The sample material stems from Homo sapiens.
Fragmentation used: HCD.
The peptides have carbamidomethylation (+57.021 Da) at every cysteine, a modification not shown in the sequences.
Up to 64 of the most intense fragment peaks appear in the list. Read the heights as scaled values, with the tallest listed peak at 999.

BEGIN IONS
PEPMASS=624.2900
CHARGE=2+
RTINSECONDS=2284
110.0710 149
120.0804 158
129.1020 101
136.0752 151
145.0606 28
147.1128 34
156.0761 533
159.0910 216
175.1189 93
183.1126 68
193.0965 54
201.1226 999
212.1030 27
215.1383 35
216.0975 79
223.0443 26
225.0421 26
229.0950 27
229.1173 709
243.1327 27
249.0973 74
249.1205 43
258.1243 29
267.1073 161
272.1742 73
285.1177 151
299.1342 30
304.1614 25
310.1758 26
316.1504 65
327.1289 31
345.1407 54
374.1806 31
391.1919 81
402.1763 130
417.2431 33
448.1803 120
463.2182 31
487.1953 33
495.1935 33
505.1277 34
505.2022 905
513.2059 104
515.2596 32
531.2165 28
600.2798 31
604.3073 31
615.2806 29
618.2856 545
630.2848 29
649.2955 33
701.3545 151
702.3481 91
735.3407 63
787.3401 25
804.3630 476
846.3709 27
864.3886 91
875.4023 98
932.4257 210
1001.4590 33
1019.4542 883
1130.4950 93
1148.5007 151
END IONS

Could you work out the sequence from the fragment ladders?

The precursor is at m/z 624.2900, its charge is 2+, and its neutral mass is 1246.565 Da.

y ions: C-terminus first, starting mass water plus a proton (19.018):
y1 156.0761: +137.0583 = H
y2 285.1177: +129.0416 = E
y3 448.1803: +163.0626 = Y
y4 505.2022: +57.0219 = G
y5 618.2856: +113.0834 = L/I
y6 804.3630: +186.0774 = W
y7 875.4023: +71.0393 = A
y8 932.4257: +57.0234 = G
y9 1019.4542: +87.0285 = S
y10 1148.5007: +129.0465 = E
From: last y ion; to: whole peptide (MH+); difference: 99.07 = V

From a start of one proton (1.007), the b ions read from the N-terminal end:
b2 229.1173: +228.1100 = a gap consistent with D + L/I, or E + V, or M + P
b3 316.1504: +87.0331 = S
b? 630.2848: +314.1344 = a gap consistent with Q + W

The peptide assignment is VESGAWIGYEH, for which the calculated mass is 1246.562 Da. Telling L from I takes more than these masses.

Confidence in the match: 90%
Peak assignments:
201.1226	a2+
505.2022	y4+
1019.4542	y9+
229.1173	b2+
618.2856	y5+
156.0761	y1+
804.3630	y6+
159.0910	imm(W)
932.4257	y8+
267.1073	y2-H2O+
285.1177	y2+
1148.5007	y10+
136.0752	imm(Y)
110.0710	imm(H)
402.1763	int. SGAW
448.1803	y3+
875.4023	y7+
1130.4950	y10-H2O+
216.0975	int. SGA
316.1504	b3+
345.1407	int. ESGA
487.1953	y4-H2O+
600.2798	y5-H2O+
463.2182	int. IGYE
615.2806	precursor-H2O++
258.1243	int. AW
630.2848	b6+
145.0606	int. SG